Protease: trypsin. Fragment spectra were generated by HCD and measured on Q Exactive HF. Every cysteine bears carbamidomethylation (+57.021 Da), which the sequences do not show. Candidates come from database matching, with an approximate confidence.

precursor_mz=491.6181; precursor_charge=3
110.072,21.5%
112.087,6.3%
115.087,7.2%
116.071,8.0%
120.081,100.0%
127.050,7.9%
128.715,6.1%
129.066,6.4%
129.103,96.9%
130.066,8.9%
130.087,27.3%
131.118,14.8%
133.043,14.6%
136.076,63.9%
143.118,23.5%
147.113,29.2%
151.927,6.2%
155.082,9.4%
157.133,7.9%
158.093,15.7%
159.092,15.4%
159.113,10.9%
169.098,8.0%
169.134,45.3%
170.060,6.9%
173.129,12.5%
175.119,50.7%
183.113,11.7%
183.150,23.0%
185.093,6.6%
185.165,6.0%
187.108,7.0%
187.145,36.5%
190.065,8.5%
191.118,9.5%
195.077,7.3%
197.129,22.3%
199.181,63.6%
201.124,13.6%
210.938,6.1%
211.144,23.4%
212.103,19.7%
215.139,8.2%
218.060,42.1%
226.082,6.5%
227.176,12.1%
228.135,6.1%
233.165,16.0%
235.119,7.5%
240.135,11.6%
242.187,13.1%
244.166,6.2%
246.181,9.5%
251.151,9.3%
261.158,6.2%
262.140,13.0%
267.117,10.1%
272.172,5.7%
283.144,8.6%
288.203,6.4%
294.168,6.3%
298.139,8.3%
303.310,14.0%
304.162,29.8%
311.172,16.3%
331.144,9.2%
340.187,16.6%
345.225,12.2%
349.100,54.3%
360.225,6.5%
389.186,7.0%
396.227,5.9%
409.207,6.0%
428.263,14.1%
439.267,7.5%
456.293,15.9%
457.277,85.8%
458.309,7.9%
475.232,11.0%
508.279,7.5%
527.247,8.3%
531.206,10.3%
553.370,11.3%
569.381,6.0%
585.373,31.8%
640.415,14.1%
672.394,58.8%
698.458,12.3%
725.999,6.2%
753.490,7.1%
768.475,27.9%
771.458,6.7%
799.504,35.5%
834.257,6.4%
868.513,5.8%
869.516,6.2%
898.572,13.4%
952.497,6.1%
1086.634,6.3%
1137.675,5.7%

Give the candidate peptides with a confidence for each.
ILCGMVTIKPNVK
Probability: 99%

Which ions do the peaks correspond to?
{"129.103": "y1-H2O", "130.087": "y1-NH3", "133.043": "Imm-C(cam)", "147.113": "y1", "199.181": "a2", "227.176": "b2", "246.181": "y2", "360.225": "y3", "439.267": "y4-H2O", "457.277": "y4", "585.373": "y5", "698.458": "y6", "799.504": "y7", "898.572": "y8", "1086.634": "y10"}

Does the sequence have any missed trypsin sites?
No missed sites.